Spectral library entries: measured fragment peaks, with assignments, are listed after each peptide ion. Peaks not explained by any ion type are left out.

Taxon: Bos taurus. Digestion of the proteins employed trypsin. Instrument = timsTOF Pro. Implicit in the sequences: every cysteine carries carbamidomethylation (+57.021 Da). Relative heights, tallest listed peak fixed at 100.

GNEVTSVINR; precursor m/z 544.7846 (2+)
[
  216.094[2] "int. NE-CO"
  244.093[3] "int. NE"
  289.158[3] "y2"
  301.116[19] "b3"
  402.242[6] "y3"
  501.311[4] "y4"
  588.343[18] "y5"
  671.371[9] "y6-H2O"
  689.389[100] "y6"
  788.457[28] "y7"
  917.503[12] "y8"
]
P(correct): 99%

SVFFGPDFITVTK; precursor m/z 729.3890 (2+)
[
  334.175[27] "b3"
  352.165[5] "int. FFG"
  448.283[5] "y4"
  460.753[5] "y8(2+)"
  473.241[7] "int. PDFI"
  481.239[5] "b4"
  562.803[16] "y10(2+)"
  574.284[9] "int. PDFIT"
  627.333[5] "y11-H2O(2+)"
  636.343[8] "y11(2+)"
  823.442[6] "y7"
  920.513[29] "y8"
  977.523[100] "y9"
  1124.587[38] "y10"
]
P(correct): 99%

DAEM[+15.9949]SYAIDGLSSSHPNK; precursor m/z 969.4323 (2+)
[
  261.157[4] "y2"
  316.110[3] "b3"
  358.200[2] "y3"
  495.264[2] "y4"
  532.169[5] "b5-H2O"
  550.182[1] "b5"
  669.337[5] "y6"
  695.232[5] "b6-H2O"
  713.250[3] "b6"
  756.353[2] "y7"
  784.278[7] "b7"
  876.409[2] "y16(2+)"
  879.350[2] "b8-H2O"
  897.356[4] "b8"
  926.463[11] "y9"
  960.424[2] "parent-H2O(2+)"
  1012.377[3] "b9"
  1041.490[9] "y10"
  1225.601[4] "y12"
  1388.689[2] "y13"
  1937.844[100] "parent"
]
P(correct): 99%

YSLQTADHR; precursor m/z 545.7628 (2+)
[
  251.104[14] "b2"
  312.177[25] "y2"
  324.129[9] "int. ADH"
  346.173[22] "b3-H2O"
  355.657[15] "y6-NH3(2+)"
  416.172[9] "int. QTAD"
  420.711[16] "y7(2+)"
  427.204[14] "y3"
  464.231[20] "y8(2+)"
  498.231[49] "y4"
  599.285[100] "y5"
  710.315[48] "y6-NH3"
  727.339[100] "y6"
  840.437[36] "y7"
  927.453[25] "y8"
]
P(correct): 99%